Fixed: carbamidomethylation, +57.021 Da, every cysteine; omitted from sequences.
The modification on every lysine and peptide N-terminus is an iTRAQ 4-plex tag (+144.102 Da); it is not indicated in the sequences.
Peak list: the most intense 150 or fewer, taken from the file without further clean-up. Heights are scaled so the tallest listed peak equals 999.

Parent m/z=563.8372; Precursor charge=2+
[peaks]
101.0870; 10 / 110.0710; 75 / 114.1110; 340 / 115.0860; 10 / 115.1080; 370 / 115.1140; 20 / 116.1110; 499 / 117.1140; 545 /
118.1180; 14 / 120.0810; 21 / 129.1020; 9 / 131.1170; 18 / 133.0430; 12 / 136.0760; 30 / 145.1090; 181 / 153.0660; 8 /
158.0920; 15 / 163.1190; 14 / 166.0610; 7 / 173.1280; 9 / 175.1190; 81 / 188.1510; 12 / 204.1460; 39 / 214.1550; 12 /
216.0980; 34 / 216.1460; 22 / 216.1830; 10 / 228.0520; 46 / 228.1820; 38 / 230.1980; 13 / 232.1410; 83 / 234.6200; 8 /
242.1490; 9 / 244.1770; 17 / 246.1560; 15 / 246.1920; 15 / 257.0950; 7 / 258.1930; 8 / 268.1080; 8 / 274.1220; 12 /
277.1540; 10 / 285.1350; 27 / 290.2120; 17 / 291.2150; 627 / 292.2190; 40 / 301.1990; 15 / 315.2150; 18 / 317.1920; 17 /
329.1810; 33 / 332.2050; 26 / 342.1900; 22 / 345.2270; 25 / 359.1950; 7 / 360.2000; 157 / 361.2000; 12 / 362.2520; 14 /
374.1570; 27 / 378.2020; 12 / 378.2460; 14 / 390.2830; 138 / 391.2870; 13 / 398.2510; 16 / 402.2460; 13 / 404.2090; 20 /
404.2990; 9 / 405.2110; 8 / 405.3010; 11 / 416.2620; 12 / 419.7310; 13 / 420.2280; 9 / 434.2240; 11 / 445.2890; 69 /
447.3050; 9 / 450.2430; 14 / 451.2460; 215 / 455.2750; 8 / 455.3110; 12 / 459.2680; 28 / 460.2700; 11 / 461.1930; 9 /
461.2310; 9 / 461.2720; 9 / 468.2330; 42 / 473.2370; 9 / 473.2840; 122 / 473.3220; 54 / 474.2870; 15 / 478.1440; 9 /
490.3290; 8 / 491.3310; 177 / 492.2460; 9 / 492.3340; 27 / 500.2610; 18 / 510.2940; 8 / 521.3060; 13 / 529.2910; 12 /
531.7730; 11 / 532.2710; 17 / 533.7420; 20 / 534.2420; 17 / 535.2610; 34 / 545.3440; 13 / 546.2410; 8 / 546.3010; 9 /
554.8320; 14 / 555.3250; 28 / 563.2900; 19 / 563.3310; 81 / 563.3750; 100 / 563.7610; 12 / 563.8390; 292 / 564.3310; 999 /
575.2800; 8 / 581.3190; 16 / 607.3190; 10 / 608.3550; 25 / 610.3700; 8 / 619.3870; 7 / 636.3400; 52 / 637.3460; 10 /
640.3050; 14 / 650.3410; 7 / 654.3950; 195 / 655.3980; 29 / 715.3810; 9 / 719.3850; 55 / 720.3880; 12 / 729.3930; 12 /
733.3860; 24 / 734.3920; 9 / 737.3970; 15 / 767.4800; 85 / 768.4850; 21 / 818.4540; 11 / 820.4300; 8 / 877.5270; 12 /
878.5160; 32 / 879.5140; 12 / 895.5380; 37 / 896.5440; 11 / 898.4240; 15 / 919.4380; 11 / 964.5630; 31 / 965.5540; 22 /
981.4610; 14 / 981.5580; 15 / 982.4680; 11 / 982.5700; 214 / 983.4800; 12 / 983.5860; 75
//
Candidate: SQLYTVK [firm]
Modified residues: only the fixed ones | Molecular formula: C46[13C]6H87N11[15N]2O14 | Monoisotopic mass: 1125.6637 Da | Precursor error: -3.5 ppm | Backbone bonds with an ion: 6 of 6 | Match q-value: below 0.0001 | Protein: Delta(14)-sterol reductase LBR (Lbr, Q3U9G9) | Location: 34-40 | Precursor neutral mass: 1125.660 Da
Peak assignments: reporter = 114.1110, reporter = 115.1080, reporter = 115.1140, reporter = 116.1110, reporter = 117.1140, reporter M+1 = 118.1180, imm(Y) = 136.0760, tag ion = 145.1090, a1 = 204.1460, int QL-28 = 214.1550, b1 = 232.1410, int QL = 242.1490, int LY = 277.1540, y1 = 291.2150, y1 M+1 = 292.2190, a2 = 332.2050, b2-18 = 342.1900, b2 = 360.2000, b2 M+1 = 361.2000, int LYT = 378.2020, y2 = 390.2830, y2 M+1 = 391.2870, int QLY = 405.2110, a3 = 445.2890, b3-18 = 455.2750, b3 = 473.2840, y3-18 = 473.3220, b3 M+1 = 474.2870, y3 = 491.3310, y3 M+1 = 492.3340, precursor-18^2 = 554.8320, precursor-17^2 = 555.3250, precursor^2 = 563.8390, y4 = 654.3950, y4 M+1 = 655.3980, b5-18 = 719.3850, b5-18 M+1 = 720.3880, b5 = 737.3970, y5 = 767.4800, y5 M+1 = 768.4850, b6-18 = 818.4540, y6-18 = 877.5270, y6-17 = 878.5160, y6-17 M+1 = 879.5140, y6 = 895.5380, y6 M+1 = 896.5440

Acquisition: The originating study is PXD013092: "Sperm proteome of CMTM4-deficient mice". The sample under study is from Mus musculus. The sample: material: sperm; itraq mix: Cmtm4 knockout and wild type. Protease for the digest: trypsin. The instrument used was Q Exactive.